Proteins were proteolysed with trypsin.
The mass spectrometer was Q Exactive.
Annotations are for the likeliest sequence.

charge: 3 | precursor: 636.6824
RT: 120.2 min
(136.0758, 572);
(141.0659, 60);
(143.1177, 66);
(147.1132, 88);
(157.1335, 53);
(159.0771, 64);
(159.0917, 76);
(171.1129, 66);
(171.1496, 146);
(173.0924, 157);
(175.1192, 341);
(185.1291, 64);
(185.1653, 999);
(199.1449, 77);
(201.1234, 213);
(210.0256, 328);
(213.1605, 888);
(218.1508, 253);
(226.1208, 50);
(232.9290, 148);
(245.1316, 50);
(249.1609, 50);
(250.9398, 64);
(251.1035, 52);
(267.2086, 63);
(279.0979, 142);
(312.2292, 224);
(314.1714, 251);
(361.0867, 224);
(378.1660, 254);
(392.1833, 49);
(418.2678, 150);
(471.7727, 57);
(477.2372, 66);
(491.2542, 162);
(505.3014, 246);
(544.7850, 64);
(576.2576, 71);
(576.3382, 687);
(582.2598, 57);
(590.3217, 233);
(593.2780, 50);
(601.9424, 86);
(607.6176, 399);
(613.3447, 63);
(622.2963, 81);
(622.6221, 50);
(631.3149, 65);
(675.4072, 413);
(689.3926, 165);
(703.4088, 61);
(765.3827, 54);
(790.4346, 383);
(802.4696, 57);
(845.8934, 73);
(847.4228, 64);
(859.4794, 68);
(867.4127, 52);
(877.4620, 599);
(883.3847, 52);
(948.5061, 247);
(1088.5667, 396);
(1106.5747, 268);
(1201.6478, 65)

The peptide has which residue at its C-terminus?
Lysine [K].

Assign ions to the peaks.
147.1132 -> y1 +K | 218.1508 -> y2 +A | 418.2678 -> y4 +SI | 505.3014 -> y5 +S | 576.3382 -> y6 +A | 675.4072 -> y7 +V | 790.4346 -> y8 +D | 877.4620 -> y9 +S | 948.5061 -> y10 +A | 1106.5747 -> y12 +GT | 213.1605 -> b2 +VL | 312.2292 -> b3 +V | 689.3926 -> b6 +VDY | 802.4696 -> b7 +L | 201.1234 -> y2-NH3 | 1088.5667 -> y12-H2O | 544.7850 -> y12-H2O^2 | 1201.6478 -> y13-H2O | 185.1653 -> a2 | 141.0659 -> internal-GT-H2O | 143.1177 -> internal-LG-CO | 157.1335 -> internal-IA-CO | 159.0771 -> internal-GT | 171.1129 -> internal-LG | 171.1496 -> internal-VV-CO | 173.0924 -> internal-TA | 185.1291 -> internal-IA | 199.1449 -> internal-VV | 251.1035 -> internal-DY-CO | 279.0979 -> internal-DY | 314.1714 -> internal-VVD | 378.1660 -> internal-VDY | 392.1833 -> internal-DYL | 477.2372 -> internal-VVDY | 491.2542 -> internal-VDYL | 136.0758 -> Imm-Y

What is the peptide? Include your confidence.
VLVVDYLGTASDVASSIAK (prob. 99%)

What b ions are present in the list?
b2, b3, b6 and b7.

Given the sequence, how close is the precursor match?
The m/z calculates to 636.6823, so the error is +0.1 ppm.